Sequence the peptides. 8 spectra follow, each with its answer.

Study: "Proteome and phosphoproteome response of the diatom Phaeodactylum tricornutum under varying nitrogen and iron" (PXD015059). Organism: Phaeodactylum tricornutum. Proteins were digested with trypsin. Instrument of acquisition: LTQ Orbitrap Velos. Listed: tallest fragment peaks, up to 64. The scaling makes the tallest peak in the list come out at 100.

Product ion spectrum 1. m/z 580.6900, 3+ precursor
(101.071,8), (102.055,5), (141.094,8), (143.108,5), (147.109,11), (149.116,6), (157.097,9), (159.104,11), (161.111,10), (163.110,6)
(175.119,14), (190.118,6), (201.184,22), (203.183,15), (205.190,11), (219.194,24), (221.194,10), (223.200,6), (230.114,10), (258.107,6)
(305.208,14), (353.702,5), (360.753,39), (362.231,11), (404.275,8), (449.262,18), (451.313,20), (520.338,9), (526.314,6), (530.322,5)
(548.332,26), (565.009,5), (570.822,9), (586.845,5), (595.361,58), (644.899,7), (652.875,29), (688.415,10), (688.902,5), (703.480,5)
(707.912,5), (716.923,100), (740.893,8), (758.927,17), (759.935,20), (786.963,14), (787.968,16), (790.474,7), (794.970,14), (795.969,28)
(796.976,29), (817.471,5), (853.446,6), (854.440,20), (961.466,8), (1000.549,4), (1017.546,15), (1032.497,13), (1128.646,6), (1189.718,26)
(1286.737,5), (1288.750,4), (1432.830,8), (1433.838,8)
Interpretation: (+304.21)-GSVPTAAEIRK(+304.21) as its M+3 isotope, secure, 99%
PTMs: an iTRAQ 8-plex tag on the N-terminus and an iTRAQ 8-plex tag on K11
Fragment matches:
(101.071,8) (?), (102.055,5) (E immonium), (141.094,8) (?), (143.108,5) (?), (147.109,11) (?), (149.116,6) (?), (157.097,9) (?), (159.104,11) (?), (161.111,10) (?), (163.110,6) (?)
(175.119,14) (?), (190.118,6) (?), (201.184,22) (?), (203.183,15) (?), (205.190,11) (?), (219.194,24) (?), (221.194,10) (?), (223.200,6) (?), (230.114,10) (?), (258.107,6) (?)
(305.208,14) (?), (353.702,5) (?), (360.753,39) (y3(2+)), (362.231,11) (b1), (404.275,8) (?), (449.262,18) (b2), (451.313,20) (y1), (520.338,9) (a3), (526.314,6) (?), (530.322,5) (b3-H2O)
(548.332,26) (b3), (565.009,5) (?), (570.822,9) (?), (586.845,5) (y8-NH3(2+)), (595.361,58) (y8(2+)), (644.899,7) (y9(2+)), (652.875,29) (?), (688.415,10) (y10(2+)), (688.902,5) (?), (703.480,5) (y3-NH3)
(707.912,5) (?), (716.923,100) (?), (740.893,8) (?), (758.927,17) (?), (759.935,20) (?), (786.963,14) (?), (787.968,16) (?), (790.474,7) (?), (794.970,14) (?), (795.969,28) (?)
(796.976,29) (?), (817.471,5) (b6), (853.446,6) (?), (854.440,20) (?), (961.466,8) (?), (1000.549,4) (?), (1017.546,15) (b8), (1032.497,13) (?), (1128.646,6) (?), (1189.718,26) (y8)
(1286.737,5) (b10), (1288.750,4) (?), (1432.830,8) (?), (1433.838,8) (?)

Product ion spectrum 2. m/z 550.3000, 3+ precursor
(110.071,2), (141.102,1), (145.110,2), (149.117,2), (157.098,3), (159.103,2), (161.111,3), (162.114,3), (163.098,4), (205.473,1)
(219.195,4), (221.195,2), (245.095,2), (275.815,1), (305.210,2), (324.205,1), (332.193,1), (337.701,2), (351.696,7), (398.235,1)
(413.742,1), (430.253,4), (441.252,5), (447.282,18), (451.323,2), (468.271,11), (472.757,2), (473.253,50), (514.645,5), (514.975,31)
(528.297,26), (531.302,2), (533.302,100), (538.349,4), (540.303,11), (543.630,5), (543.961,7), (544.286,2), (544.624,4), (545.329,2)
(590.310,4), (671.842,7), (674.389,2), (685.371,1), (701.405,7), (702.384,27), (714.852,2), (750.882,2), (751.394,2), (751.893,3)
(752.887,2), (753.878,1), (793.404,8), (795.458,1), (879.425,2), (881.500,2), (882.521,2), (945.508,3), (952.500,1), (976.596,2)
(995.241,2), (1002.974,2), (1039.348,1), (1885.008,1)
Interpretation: (+304.21)-YPHPM(+15.99)YSK(+304.21) as its M+2 isotope, probable, 95%
PTMs: an iTRAQ 8-plex tag on the N-terminus, oxidation on M5 and an iTRAQ 8-plex tag on K8
Fragment matches:
(110.071,2) (H immonium), (141.102,1) (?), (145.110,2) (?), (149.117,2) (?), (157.098,3) (?), (159.103,2) (?), (161.111,3) (?), (162.114,3) (?), (163.098,4) (?), (205.473,1) (?)
(219.195,4) (?), (221.195,2) (?), (245.095,2) (?), (275.815,1) (?), (305.210,2) (whole tag), (324.205,1) (?), (332.193,1) (?), (337.701,2) (?), (351.696,7) (b3(2+)), (398.235,1) (?)
(413.742,1) (?), (430.253,4) (?), (441.252,5) (y5-CH4SO(2+)), (447.282,18) (?), (451.323,2) (y1), (468.271,11) (b1), (472.757,2) (?), (473.253,50) (y5(2+)), (514.645,5) (?), (514.975,31) (?)
(528.297,26) (precursor-CH4SO(3+)), (531.302,2) (?), (533.302,100) (?), (538.349,4) (y2), (540.303,11) (?), (543.630,5) (precursor-H2O(3+)), (543.961,7) (precursor-NH3(3+)), (544.286,2) (?), (544.624,4) (?), (545.329,2) (?)
(590.310,4) (y7(2+)), (671.842,7) (?), (674.389,2) (a3), (685.371,1) (?), (701.405,7) (y3), (702.384,27) (b3), (714.852,2) (?), (750.882,2) (?), (751.394,2) (?), (751.893,3) (?)
(752.887,2) (?), (753.878,1) (?), (793.404,8) (?), (795.458,1) (?), (879.425,2) (?), (881.500,2) (y5-CH4SO), (882.521,2) (?), (945.508,3) (y5), (952.500,1) (?), (976.596,2) (?)
(995.241,2) (?), (1002.974,2) (?), (1039.348,1) (?), (1885.008,1) (?)

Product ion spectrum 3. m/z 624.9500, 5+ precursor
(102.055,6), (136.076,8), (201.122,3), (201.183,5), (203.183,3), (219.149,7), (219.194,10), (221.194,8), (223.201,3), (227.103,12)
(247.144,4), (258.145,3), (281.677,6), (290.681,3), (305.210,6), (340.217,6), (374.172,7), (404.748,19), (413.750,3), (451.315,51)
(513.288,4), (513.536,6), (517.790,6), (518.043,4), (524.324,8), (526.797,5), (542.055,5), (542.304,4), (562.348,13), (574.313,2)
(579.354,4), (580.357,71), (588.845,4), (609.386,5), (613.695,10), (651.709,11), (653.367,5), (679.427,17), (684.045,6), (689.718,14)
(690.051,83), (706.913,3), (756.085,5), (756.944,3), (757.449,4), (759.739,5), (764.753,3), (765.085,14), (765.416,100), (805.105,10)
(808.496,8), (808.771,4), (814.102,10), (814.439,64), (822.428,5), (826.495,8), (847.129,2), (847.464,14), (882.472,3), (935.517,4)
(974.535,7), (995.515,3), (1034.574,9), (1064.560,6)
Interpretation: (+304.21)-FYK(+304.21)EETK(+304.21)NDPEFVEK(+304.21) as its M+1 isotope, probable, 85%; or (+304.21)-FYK(+304.21)EETK(+304.21)N(+0.98)DPEFVEK(+304.21), outside chance, 10%
The extra dalton could be deamidation or an isotope peak.
PTMs: an iTRAQ 8-plex tag on the N-terminus, an iTRAQ 8-plex tag on K3, an iTRAQ 8-plex tag on K7 and an iTRAQ 8-plex tag on K15
Fragment matches under the best match:
(102.055,6) (E immonium), (136.076,8) (Y immonium), (201.122,3) (?), (201.183,5) (?), (203.183,3) (?), (219.149,7) (internal FV-CO), (219.194,10) (?), (221.194,8) (?), (223.201,3) (?), (227.103,12) (internal PE)
(247.144,4) (internal FV), (258.145,3) (?), (281.677,6) (y2-H2O(2+)), (290.681,3) (y2(2+)), (305.210,6) (whole tag), (340.217,6) (y3(2+)), (374.172,7) (internal PEF), (404.748,19) (y4-H2O(2+)), (413.750,3) (y4(2+)), (451.315,51) (y1)
(513.288,4) (?), (513.536,6) (?), (517.790,6) (y6-H2O(2+)), (518.043,4) (?), (524.324,8) (b3(2+)), (526.797,5) (y6(2+)), (542.055,5) (?), (542.304,4) (?), (562.348,13) (y2-H2O), (574.313,2) (?)
(579.354,4) (?), (580.357,71) (y2), (588.845,4) (b4(2+)), (609.386,5) (?), (613.695,10) (b7(3+)), (651.709,11) (b8(3+)), (653.367,5) (b5(2+)), (679.427,17) (y3), (684.045,6) (?), (689.718,14) (?)
(690.051,83) (b9(3+)), (706.913,3) (?), (756.085,5) (?), (756.944,3) (?), (757.449,4) (?), (759.739,5) (?), (764.753,3) (?), (765.085,14) (?), (765.416,100) (b11(3+)), (805.105,10) (?)
(808.496,8) (?), (808.771,4) (?), (814.102,10) (?), (814.439,64) (b12(3+)), (822.428,5) (?), (826.495,8) (y4), (847.129,2) (?), (847.464,14) (b13(3+)), (882.472,3) (?), (935.517,4) (?)
(974.535,7) (?), (995.515,3) (?), (1034.574,9) (b9(2+)), (1064.560,6) (?)

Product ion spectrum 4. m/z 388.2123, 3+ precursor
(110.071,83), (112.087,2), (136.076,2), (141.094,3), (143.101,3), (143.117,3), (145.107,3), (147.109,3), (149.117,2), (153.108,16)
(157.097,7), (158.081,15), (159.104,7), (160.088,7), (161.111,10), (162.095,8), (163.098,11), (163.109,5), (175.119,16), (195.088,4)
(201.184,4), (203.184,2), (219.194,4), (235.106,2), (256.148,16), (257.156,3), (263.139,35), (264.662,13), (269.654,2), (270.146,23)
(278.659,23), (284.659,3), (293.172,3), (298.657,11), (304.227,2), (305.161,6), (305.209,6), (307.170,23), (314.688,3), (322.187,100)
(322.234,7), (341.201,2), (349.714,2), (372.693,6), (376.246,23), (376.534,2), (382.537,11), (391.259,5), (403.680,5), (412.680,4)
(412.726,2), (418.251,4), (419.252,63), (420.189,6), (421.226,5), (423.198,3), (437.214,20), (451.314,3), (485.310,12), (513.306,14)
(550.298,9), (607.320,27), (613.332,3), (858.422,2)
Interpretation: (+304.21)-NHGIN(+0.98)FR, secure, 99%
PTMs: an iTRAQ 8-plex tag on the N-terminus and deamidation on N5
Fragment matches:
(110.071,83) (H immonium), (112.087,2) (R-NH3 immonium), (136.076,2) (?), (141.094,3) (?), (143.101,3) (?), (143.117,3) (?), (145.107,3) (?), (147.109,3) (?), (149.117,2) (?), (153.108,16) (?)
(157.097,7) (?), (158.081,15) (?), (159.104,7) (?), (160.088,7) (?), (161.111,10) (?), (162.095,8) (?), (163.098,11) (?), (163.109,5) (?), (175.119,16) (y1), (195.088,4) (internal HG)
(201.184,4) (?), (203.184,2) (?), (219.194,4) (?), (235.106,2) (?), (256.148,16) (?), (257.156,3) (?), (263.139,35) (?), (264.662,13) (?), (269.654,2) (b2-H2O(2+)), (270.146,23) (b2-NH3(2+))
(278.659,23) (b2(2+)), (284.659,3) (?), (293.172,3) (?), (298.657,11) (b3-NH3(2+)), (304.227,2) (?), (305.161,6) (y2-NH3), (305.209,6) (?), (307.170,23) (b3(2+)), (314.688,3) (?), (322.187,100) (y2)
(322.234,7) (?), (341.201,2) (?), (349.714,2) (?), (372.693,6) (y6(2+)), (376.246,23) (?), (376.534,2) (?), (382.537,11) (precursor-NH3(3+)), (391.259,5) (a1), (403.680,5) (?), (412.680,4) (?)
(412.726,2) (?), (418.251,4) (?), (419.252,63) (b1), (420.189,6) (y3-NH3), (421.226,5) (b5(2+)), (423.198,3) (internal HGIN(+0.98)), (437.214,20) (y3), (451.314,3) (?), (485.310,12) (?), (513.306,14) (?)
(550.298,9) (y4), (607.320,27) (y5), (613.332,3) (b3), (858.422,2) (?)

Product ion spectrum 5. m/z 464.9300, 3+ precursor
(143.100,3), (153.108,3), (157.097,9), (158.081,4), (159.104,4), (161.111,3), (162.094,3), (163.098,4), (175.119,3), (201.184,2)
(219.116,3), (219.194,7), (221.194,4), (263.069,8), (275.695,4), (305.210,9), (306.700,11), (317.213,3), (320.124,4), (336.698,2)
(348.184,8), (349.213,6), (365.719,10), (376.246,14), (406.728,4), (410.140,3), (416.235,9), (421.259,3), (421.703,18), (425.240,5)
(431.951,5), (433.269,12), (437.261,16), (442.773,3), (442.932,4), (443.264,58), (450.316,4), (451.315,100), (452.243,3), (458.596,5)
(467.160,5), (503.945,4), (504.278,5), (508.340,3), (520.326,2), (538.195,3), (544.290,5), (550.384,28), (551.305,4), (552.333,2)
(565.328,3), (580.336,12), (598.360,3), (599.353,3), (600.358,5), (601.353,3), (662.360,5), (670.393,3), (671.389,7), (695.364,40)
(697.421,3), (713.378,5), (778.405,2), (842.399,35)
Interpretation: (+304.21)-AGFDM(+15.99)VK(+304.21) as its M+1 isotope, secure, 99%
PTMs: an iTRAQ 8-plex tag on the N-terminus, oxidation on M5 and an iTRAQ 8-plex tag on K7
Fragment matches:
(143.100,3) (?), (153.108,3) (?), (157.097,9) (?), (158.081,4) (?), (159.104,4) (?), (161.111,3) (?), (162.094,3) (?), (163.098,4) (?), (175.119,3) (?), (201.184,2) (?)
(219.116,3) (?), (219.194,7) (?), (221.194,4) (?), (263.069,8) (internal DM(+15.99)), (275.695,4) (y2(2+)), (305.210,9) (whole tag), (306.700,11) (?), (317.213,3) (y3-CH4SO(2+)), (320.124,4) (internal GFD), (336.698,2) (?)
(348.184,8) (?), (349.213,6) (y3(2+)), (365.719,10) (?), (376.246,14) (b1), (406.728,4) (y4(2+)), (410.140,3) (?), (416.235,9) (?), (421.259,3) (?), (421.703,18) (?), (425.240,5) (?)
(431.951,5) (?), (433.269,12) (b2), (437.261,16) (?), (442.773,3) (?), (442.932,4) (?), (443.264,58) (precursor-CH4SO(3+)), (450.316,4) (?), (451.315,100) (y1), (452.243,3) (?), (458.596,5) (precursor-H2O(3+))
(467.160,5) (internal GFDM(+15.99)), (503.945,4) (?), (504.278,5) (?), (508.340,3) (?), (520.326,2) (?), (538.195,3) (?), (544.290,5) (?), (550.384,28) (y2), (551.305,4) (?), (552.333,2) (?)
(565.328,3) (?), (580.336,12) (b3), (598.360,3) (?), (599.353,3) (?), (600.358,5) (?), (601.353,3) (?), (662.360,5) (?), (670.393,3) (?), (671.389,7) (?), (695.364,40) (b4)
(697.421,3) (y3), (713.378,5) (?), (778.405,2) (b5-CH4SO), (842.399,35) (b5)

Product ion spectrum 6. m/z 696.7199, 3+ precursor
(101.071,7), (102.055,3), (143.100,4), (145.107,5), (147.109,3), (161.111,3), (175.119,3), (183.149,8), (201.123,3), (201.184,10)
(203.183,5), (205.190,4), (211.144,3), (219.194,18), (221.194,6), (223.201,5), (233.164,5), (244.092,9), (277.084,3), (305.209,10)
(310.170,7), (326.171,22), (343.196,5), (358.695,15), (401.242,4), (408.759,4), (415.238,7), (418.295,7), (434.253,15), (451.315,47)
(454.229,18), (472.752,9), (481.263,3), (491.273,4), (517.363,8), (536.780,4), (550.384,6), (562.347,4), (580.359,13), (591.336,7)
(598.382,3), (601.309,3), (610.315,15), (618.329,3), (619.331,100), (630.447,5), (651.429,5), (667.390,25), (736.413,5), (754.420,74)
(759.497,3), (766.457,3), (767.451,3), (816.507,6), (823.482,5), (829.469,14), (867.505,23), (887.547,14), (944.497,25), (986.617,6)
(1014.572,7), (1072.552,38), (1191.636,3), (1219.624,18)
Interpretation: (+304.21)-EGQPLDQFISSEK(+304.21) as its M+2 isotope, secure, 99%
PTMs: an iTRAQ 8-plex tag on the N-terminus and an iTRAQ 8-plex tag on K13
Fragment matches:
(101.071,7) (Q immonium), (102.055,3) (E immonium), (143.100,4) (?), (145.107,5) (?), (147.109,3) (?), (161.111,3) (?), (175.119,3) (?), (183.149,8) (internal PL-CO), (201.123,3) (internal IS), (201.184,10) (?)
(203.183,5) (?), (205.190,4) (?), (211.144,3) (internal PL), (219.194,18) (?), (221.194,6) (?), (223.201,5) (?), (233.164,5) (?), (244.092,9) (internal DQ), (277.084,3) (?), (305.209,10) (whole tag)
(310.170,7) (?), (326.171,22) (internal PLD), (343.196,5) (?), (358.695,15) (?), (401.242,4) (?), (408.759,4) (?), (415.238,7) (?), (418.295,7) (?), (434.253,15) (b1), (451.315,47) (y1)
(454.229,18) (internal QPLD), (472.752,9) (?), (481.263,3) (?), (491.273,4) (b2), (517.363,8) (?), (536.780,4) (?), (550.384,6) (?), (562.347,4) (y2-H2O), (580.359,13) (y2), (591.336,7) (a3)
(598.382,3) (?), (601.309,3) (?), (610.315,15) (?), (618.329,3) (?), (619.331,100) (b3), (630.447,5) (?), (651.429,5) (?), (667.390,25) (y3), (736.413,5) (y4-H2O), (754.420,74) (y4)
(759.497,3) (?), (766.457,3) (?), (767.451,3) (?), (816.507,6) (?), (823.482,5) (?), (829.469,14) (b5), (867.505,23) (y5), (887.547,14) (?), (944.497,25) (b6), (986.617,6) (?)
(1014.572,7) (y6), (1072.552,38) (b7), (1191.636,3) (?), (1219.624,18) (b8)

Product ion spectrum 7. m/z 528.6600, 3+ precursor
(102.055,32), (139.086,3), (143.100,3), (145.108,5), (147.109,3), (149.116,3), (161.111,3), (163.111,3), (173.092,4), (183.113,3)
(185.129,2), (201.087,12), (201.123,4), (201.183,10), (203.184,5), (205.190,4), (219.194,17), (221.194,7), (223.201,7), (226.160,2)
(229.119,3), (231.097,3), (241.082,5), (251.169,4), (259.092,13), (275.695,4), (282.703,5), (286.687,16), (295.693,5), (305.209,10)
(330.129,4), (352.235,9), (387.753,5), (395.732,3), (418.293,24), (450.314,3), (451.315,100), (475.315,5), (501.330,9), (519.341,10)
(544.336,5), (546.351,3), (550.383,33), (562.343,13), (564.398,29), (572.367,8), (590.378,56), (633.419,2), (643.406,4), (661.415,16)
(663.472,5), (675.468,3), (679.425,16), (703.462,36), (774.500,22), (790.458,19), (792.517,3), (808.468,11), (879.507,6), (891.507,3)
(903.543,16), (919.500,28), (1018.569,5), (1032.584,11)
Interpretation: (+304.21)-LGSVEEVLK(+304.21) as its M+2 isotope, secure, 99%
PTMs: an iTRAQ 8-plex tag on the N-terminus and an iTRAQ 8-plex tag on K9
Fragment matches:
(102.055,32) (E immonium), (139.086,3) (?), (143.100,3) (?), (145.108,5) (?), (147.109,3) (?), (149.116,3) (?), (161.111,3) (?), (163.111,3) (?), (173.092,4) (?), (183.113,3) (?)
(185.129,2) (?), (201.087,12) (?), (201.123,4) (internal VE-CO), (201.183,10) (?), (203.184,5) (?), (205.190,4) (?), (219.194,17) (?), (221.194,7) (?), (223.201,7) (?), (226.160,2) (y1(2+))
(229.119,3) (internal VE), (231.097,3) (internal EE-CO), (241.082,5) (internal EE-H2O), (251.169,4) (?), (259.092,13) (internal EE), (275.695,4) (?), (282.703,5) (y2(2+)), (286.687,16) (?), (295.693,5) (?), (305.209,10) (whole tag)
(330.129,4) (?), (352.235,9) (?), (387.753,5) (y4-H2O(2+)), (395.732,3) (?), (418.293,24) (b1), (450.314,3) (?), (451.315,100) (y1), (475.315,5) (b2), (501.330,9) (?), (519.341,10) (?)
(544.336,5) (b3-H2O), (546.351,3) (?), (550.383,33) (?), (562.343,13) (b3), (564.398,29) (y2), (572.367,8) (?), (590.378,56) (?), (633.419,2) (a4), (643.406,4) (b4-H2O), (661.415,16) (b4)
(663.472,5) (y3), (675.468,3) (?), (679.425,16) (?), (703.462,36) (?), (774.500,22) (y4-H2O), (790.458,19) (b5), (792.517,3) (y4), (808.468,11) (?), (879.507,6) (?), (891.507,3) (a6)
(903.543,16) (y5-H2O), (919.500,28) (b6), (1018.569,5) (b7), (1032.584,11) (?)

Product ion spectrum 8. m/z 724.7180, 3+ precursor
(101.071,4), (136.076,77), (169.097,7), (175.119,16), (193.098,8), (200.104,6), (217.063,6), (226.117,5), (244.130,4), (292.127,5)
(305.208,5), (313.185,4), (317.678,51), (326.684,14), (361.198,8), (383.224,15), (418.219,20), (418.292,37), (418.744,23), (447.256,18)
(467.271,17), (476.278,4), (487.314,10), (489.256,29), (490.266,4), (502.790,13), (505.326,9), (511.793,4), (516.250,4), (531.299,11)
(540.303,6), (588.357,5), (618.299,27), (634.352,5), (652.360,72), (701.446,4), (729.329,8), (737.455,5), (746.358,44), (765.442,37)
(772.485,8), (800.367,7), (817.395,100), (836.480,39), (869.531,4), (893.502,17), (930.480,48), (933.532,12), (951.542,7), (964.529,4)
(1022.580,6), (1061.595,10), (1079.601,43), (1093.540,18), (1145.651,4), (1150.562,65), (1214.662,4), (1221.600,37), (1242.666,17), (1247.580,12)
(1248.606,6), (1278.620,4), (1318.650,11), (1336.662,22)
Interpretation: (+304.21)-ISM(+31.99)LAVAGYLAQEAGWR, probable, 85%; or another sequence or form, outside chance, 15%
PTMs: an iTRAQ 8-plex tag on the N-terminus and dioxidation on M3
Fragment matches:
(101.071,4) (Q immonium), (136.076,77) (Y immonium), (169.097,7) (?), (175.119,16) (y1), (193.098,8) (?), (200.104,6) (internal AQ), (217.063,6) (?), (226.117,5) (?), (244.130,4) (?), (292.127,5) (internal AGY)
(305.208,5) (?), (313.185,4) (internal LAQ), (317.678,51) (?), (326.684,14) (?), (361.198,8) (y2), (383.224,15) (?), (418.219,20) (y3), (418.292,37) (b1), (418.744,23) (?), (447.256,18) (?)
(467.271,17) (?), (476.278,4) (?), (487.314,10) (b2-H2O), (489.256,29) (y4), (490.266,4) (?), (502.790,13) (?), (505.326,9) (b2), (511.793,4) (?), (516.250,4) (?), (531.299,11) (?)
(540.303,6) (?), (588.357,5) (?), (618.299,27) (y5), (634.352,5) (?), (652.360,72) (?), (701.446,4) (?), (729.329,8) (y6-NH3), (737.455,5) (?), (746.358,44) (y6), (765.442,37) (?)
(772.485,8) (?), (800.367,7) (y7-NH3), (817.395,100) (y7), (836.480,39) (?), (869.531,4) (?), (893.502,17) (?), (930.480,48) (y8), (933.532,12) (b6-H2O), (951.542,7) (b6), (964.529,4) (?)
(1022.580,6) (b7), (1061.595,10) (b8-H2O), (1079.601,43) (b8), (1093.540,18) (y9), (1145.651,4) (?), (1150.562,65) (y10), (1214.662,4) (?), (1221.600,37) (y11), (1242.666,17) (b9), (1247.580,12) (?)
(1248.606,6) (?), (1278.620,4) (?), (1318.650,11) (?), (1336.662,22) (?)